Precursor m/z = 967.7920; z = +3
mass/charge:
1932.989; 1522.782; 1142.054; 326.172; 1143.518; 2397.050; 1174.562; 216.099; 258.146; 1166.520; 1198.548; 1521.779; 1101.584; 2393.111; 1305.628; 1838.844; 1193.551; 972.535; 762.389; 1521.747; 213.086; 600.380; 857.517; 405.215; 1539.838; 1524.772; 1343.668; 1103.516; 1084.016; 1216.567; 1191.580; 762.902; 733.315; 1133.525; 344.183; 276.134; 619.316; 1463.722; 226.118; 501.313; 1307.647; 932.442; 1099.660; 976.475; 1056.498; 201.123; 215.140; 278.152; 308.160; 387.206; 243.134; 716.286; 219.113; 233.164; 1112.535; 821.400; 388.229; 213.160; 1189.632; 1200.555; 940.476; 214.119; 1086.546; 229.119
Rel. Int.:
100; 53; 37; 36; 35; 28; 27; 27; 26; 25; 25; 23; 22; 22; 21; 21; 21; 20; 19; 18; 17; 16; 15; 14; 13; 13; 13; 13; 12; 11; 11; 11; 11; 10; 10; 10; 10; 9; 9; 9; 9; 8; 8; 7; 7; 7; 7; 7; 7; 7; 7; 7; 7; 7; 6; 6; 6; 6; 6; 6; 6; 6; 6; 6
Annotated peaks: 216.10 = a2+; 258.15 = int GSI; 308.16 = int PVE-H2O; 326.17 = int PVE; 388.23 = y3+; 501.31 = y4+; 600.38 = y5+; 716.29 = b6-NH3+; 733.32 = b6+; 857.52 = y8+; 972.54 = y9+; 1101.58 = y10+; 1133.53 = y20-NH3++; 1142.05 = y20++; 1539.84 = y14+
Putative IDs:
- QDLDFNPDEC(+57.02)QPVELEDGSIVINVR 90%
Elemental formula: C123H193N33O46S | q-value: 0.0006 | Protein match: Sialidase-1 (neu1, Q1LWP9) | Position in protein: 227-251 | Protein's organism: Danio rerio | Residues whose order the peaks leave open: Q1-F5, P7-Q11, P12-L15, G18-I20, N23-R25

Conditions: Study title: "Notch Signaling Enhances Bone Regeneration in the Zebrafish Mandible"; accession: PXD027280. The sample originates from Danio rerio. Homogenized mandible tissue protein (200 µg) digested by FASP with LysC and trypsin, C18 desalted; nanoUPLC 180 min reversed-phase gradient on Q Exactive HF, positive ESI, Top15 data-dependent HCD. Protease for the digest: trypsin. MS used: Q Exactive HF. Fragments with a clear isotope pattern were recalculated as singly charged ions.